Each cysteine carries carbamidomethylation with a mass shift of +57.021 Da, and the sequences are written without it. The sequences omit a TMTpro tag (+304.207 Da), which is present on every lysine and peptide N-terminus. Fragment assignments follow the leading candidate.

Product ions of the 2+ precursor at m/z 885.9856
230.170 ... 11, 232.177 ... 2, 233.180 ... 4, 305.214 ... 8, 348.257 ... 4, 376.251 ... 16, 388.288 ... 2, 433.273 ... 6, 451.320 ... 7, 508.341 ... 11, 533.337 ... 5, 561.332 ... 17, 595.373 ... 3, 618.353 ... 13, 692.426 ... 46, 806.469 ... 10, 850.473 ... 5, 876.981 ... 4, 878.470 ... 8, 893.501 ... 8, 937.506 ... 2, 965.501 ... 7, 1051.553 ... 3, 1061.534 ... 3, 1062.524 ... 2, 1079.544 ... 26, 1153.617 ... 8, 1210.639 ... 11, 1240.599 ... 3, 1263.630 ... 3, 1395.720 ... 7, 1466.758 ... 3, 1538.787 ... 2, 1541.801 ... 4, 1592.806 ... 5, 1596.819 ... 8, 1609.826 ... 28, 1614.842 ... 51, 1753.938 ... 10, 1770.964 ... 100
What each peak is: 305.21 cleaved tag | 348.26 a1 | 376.25 b1 | 433.27 b2 | 451.32 y1 | 508.34 y2 | 533.34 a3 | 561.33 b3 | 595.37 y3 | 618.35 b4 | 692.43 y4 | 806.47 y5 | 850.47 a6 | 876.98 precursor-H2O++ | 878.47 b6 | 893.50 y6 | 937.51 a7 | 965.50 b7 | 1051.55 a8 | 1061.53 b8-H2O | 1062.52 b8-NH3 | 1079.54 b8 | 1153.62 y8 | 1210.64 y9 | 1263.63 b10 | 1395.72 y11 | 1770.96 precursor
Best hit: AGQGPYSNPSGK (99%)
Chemical formula: C65[13C]14H125N17[15N]4O24; Error: +0.5 ppm; Backbone bonds with an ion: 10 of 11; Precursor neutral mass: 1769.957 Da

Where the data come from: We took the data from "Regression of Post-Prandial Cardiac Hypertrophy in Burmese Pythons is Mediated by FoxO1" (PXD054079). This one is from Python bivittatus. Experimental condition: material: heart ventricle tissue; mixed: pooled feeding timepoints (TMT multiplex). Digested with trypsin. MS instrument: Q Exactive HF-X. Fragments with a clear isotope pattern were recalculated as singly charged ions.